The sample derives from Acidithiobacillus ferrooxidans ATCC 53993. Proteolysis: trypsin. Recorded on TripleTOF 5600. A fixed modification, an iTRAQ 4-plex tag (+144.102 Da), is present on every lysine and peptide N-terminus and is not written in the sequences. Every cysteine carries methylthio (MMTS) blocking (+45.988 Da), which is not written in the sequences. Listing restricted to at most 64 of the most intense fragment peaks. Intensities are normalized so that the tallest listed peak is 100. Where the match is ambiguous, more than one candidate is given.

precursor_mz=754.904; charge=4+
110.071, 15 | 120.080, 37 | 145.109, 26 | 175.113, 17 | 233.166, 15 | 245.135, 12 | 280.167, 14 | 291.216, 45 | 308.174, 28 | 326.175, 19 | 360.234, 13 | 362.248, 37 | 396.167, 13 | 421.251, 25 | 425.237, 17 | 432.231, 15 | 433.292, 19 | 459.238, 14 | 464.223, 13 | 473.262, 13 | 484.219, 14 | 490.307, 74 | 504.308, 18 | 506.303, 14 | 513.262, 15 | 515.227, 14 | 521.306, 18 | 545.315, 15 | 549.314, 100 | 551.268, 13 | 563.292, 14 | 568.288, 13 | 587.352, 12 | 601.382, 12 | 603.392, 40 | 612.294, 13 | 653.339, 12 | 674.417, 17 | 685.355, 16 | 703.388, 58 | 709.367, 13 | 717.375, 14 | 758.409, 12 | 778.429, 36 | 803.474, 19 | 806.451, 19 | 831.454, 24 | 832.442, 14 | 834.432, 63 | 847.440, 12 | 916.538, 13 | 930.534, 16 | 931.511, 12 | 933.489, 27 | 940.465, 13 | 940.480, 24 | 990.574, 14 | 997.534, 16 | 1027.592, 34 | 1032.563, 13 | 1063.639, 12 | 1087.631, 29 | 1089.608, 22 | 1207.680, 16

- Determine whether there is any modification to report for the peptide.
  No, none to report.

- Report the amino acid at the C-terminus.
  K (lysine).

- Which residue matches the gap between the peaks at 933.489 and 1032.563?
  Here the gap is 99.074, a match for valine (V) with its residue mass of 99.068.

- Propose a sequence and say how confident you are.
  YIQPGMVVGVGTGSTTNFFIEALGAAK (prob. 99%)

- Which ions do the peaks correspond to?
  [(120.080, "imm(F)"), (145.109, "cleaved tag"), (291.216, "y1"), (308.174, "b1"), (362.248, "y2"), (421.251, "b2"), (433.292, "y3"), (490.307, "y4"), (549.314, "b3"), (603.392, "y5"), (703.388, "b5"), (803.474, "y7"), (834.432, "b6"), (933.489, "b7"), (1032.563, "b8"), (1063.639, "y9"), (1089.608, "b9")]

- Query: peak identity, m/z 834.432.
  What appears at m/z 834.432 is b6, namely the first 6 residues (YIQPGM), charge 1+.

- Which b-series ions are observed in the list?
  b1, b2, b3, b5, b6, b7, b8 and b9.